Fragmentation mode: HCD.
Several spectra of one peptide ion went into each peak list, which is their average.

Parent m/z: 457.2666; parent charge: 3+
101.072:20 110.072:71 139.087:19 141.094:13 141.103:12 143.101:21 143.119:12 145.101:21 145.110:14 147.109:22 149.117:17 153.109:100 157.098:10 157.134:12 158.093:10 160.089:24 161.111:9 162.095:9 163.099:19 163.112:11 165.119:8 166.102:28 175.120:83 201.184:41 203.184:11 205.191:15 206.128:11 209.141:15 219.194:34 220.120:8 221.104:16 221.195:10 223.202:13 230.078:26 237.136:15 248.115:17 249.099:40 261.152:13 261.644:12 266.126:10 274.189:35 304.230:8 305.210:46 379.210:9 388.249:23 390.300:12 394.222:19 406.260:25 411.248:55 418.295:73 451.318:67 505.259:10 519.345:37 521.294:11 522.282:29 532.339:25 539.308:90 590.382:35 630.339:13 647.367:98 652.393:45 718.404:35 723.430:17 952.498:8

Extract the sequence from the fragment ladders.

The precursor sits at m/z 457.2666 with charge 3+, so the neutral mass is 1368.778 Da.

y series, C-terminal end first, starting from the mass of water plus a proton (19.018):
y1 175.120: +156.102 = R
y2 274.189: +99.069 = V
y3 411.248: +137.059 = H
y4 539.308: +128.060 = Q
y5 652.393: +113.085 = L/I
y6 723.430: +71.037 = A
y8 952.498: +229.068 = a gap (could be D + N, in either order)
From the last y ion to the intact peptide (MH+): 417.29 = L/I with the terminal +304.21

b series from the N-terminal end, starting value H+ (1.007):
b1 418.295: +417.288 = L/I with the terminal +304.21
b2 532.339: +114.044 = N
b3 647.367: +115.028 = D
b4 718.404: +71.037 = A

The matched peptide is (itraq8)-INDAIQHVR, calculated mass 1368.778 Da. The ladders do not distinguish L from I.

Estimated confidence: 0.99
Peak labels: 101.072 (Imm-Q) | 110.072 (Imm-H) | 158.093 (y1-17) | 175.120 (y1) | 206.128 (y3^2) | 209.141 (internal-HV-28) | 230.078 (internal-ND) | 237.136 (internal-HV) | 261.644 (y4-17^2) | 266.126 (internal-QH) | 274.189 (y2) | 305.210 (tag ion) | 379.210 (internal-IQH) | 390.300 (a1) | 394.222 (y3-17) | 411.248 (y3) | 418.295 (b1) | 521.294 (y4-18) | 522.282 (y4-17) | 532.339 (b2) | 539.308 (y4) | 630.339 (b3-17) | 647.367 (b3) | 652.393 (y5) | 718.404 (b4) | 723.430 (y6) | 952.498 (y8)